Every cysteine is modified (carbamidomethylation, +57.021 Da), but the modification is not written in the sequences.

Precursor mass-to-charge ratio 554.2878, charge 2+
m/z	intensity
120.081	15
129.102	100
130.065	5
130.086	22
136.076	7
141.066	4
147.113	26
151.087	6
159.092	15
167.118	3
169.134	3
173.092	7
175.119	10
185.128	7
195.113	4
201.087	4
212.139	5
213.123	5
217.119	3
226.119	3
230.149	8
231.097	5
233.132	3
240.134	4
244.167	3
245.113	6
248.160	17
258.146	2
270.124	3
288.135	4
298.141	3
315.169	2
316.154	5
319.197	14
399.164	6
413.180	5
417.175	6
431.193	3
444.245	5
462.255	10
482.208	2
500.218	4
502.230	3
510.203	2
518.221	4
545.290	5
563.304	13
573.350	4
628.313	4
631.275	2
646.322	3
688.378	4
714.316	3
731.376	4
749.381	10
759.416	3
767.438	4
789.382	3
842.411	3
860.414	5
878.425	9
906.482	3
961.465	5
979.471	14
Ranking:
#1 KTEWTE[+14.0157]ATK | 0.90
PTMs: methylation on E6; Formula: C49H78N12O17; Calculated monoisotopic mass: 1106.5608 Da; Precursor error: +0.2 ppm; Matched intensity: 73%; Bonds covered: 8 of 8; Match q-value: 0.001; Protein: Outer membrane protein beta-barrel domain-containing protein (TDE_2508, Q73JV3); Observed mass: 1106.561 Da
Fragment matches:
m/z 129.102: y(1)-H2O
m/z 130.086: y(1)-NH3
m/z 147.113: y(1)
m/z 159.092: immonium W
m/z 173.092: int. AT
m/z 212.139: b(2)-H2O
m/z 213.123: b(2)-NH3
m/z 217.119: int. TE[+14.0157]-CO
m/z 230.149: b(2)
m/z 231.097: int. TE
m/z 245.113: int. TE[+14.0157]
m/z 248.160: y(2)
m/z 270.124: int. WT-H2O
m/z 288.135: int. WT
m/z 319.197: y(3)
m/z 399.164: int. TEW-H2O
m/z 413.180: int. WTE[+14.0157]-H2O
m/z 417.175: int. TEW
m/z 431.193: int. WTE[+14.0157]
m/z 444.245: y(4)-H2O
m/z 462.255: y(4)
m/z 502.230: int. WTE[+14.0157]A
m/z 518.221: int. TEWT
m/z 563.304: y(5)
m/z 628.313: b(5)-H2O
m/z 646.322: b(5)
m/z 731.376: y(6)-H2O
m/z 749.381: y(6)
m/z 789.382: b(6)
m/z 842.411: b(7)-H2O
m/z 860.414: b(7)
m/z 878.425: y(7)
m/z 961.465: b(8)
m/z 979.471: y(8)

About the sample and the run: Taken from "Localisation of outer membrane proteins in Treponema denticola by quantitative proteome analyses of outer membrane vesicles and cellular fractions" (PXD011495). Species of origin: Treponema denticola ATCC 35405. Recorded for this sample: strain: ATCC 35405. The protease here was trypsin. MS used: Q Exactive.